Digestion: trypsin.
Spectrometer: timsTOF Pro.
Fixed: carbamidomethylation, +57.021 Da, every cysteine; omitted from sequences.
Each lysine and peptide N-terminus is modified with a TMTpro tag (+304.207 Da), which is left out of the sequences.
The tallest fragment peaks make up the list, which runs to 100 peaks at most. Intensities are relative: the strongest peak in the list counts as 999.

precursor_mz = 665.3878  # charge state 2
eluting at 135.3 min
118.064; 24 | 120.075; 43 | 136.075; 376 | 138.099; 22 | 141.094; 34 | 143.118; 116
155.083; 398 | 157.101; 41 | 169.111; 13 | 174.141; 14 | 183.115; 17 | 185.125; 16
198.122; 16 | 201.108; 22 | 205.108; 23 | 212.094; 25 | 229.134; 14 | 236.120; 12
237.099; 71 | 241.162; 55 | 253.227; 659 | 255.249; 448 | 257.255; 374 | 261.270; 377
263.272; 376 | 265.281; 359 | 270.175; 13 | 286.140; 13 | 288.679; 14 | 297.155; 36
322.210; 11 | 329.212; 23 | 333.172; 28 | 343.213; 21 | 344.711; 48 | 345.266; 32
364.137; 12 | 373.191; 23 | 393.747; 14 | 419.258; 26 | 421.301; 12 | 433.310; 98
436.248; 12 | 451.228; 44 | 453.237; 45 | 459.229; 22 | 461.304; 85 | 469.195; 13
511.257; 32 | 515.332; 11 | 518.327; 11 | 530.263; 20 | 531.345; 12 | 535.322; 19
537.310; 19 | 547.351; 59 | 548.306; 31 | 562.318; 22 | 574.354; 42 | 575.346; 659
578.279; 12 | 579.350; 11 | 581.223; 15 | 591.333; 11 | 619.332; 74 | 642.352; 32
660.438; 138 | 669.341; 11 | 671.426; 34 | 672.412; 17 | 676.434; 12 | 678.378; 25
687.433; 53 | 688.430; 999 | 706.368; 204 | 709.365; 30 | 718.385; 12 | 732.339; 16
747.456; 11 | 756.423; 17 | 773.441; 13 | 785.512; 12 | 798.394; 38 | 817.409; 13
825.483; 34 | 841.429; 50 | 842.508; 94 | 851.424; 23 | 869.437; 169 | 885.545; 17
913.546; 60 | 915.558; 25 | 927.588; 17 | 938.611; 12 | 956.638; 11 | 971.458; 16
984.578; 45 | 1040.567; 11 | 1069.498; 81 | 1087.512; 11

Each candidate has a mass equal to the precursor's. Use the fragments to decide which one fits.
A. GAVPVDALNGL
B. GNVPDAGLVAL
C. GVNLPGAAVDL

C = GVNLPGAAVDL. Matched b and y ions by option: 0 for A, 2 for B and 7 for C.

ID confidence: 90%
Fragment matches:
- 642.352: y7
- 461.304: b2
- 575.346: b3
- 688.430: b4
- 842.508: b6
- 913.546: b7
- 984.578: b8
- 825.483: b6-NH3
- 433.310: a2
- 547.351: a3
- 660.438: a4
- 885.545: a7
- 286.140: internal AVD
- 297.155: internal PGAA